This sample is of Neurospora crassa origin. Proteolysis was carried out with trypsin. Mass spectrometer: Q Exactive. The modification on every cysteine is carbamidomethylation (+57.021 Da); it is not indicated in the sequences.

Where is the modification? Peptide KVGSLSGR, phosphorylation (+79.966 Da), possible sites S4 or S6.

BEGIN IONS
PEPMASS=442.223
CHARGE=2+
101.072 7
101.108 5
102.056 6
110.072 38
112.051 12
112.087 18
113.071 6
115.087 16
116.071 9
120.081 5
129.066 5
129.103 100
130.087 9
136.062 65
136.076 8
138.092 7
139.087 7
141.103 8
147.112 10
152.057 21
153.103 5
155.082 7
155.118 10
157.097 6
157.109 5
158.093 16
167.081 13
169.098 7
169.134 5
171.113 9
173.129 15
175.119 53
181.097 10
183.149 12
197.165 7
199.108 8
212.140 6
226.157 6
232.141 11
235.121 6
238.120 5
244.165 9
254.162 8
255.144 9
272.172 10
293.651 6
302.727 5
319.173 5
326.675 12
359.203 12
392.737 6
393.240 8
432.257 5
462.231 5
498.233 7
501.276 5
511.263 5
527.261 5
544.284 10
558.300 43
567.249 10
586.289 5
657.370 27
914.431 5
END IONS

The site is S4: KVGS(ph)LSGR. Fits S4, not S6: y3 at 319.173 and y4 at 432.257.

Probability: 99%
What each peak is: a1 = 101.108 | imm. R-NH3 = 112.087 | y1-H2O = 157.109 | y1-NH3 = 158.093 | y1 = 175.119 | y2 = 232.141 | y3 = 319.173 | parent-H3PO4^2 = 393.240 | y4 = 432.257 | y5-H3PO4 = 501.276 | y6-H3PO4 = 558.300 | y7-H3PO4 = 657.370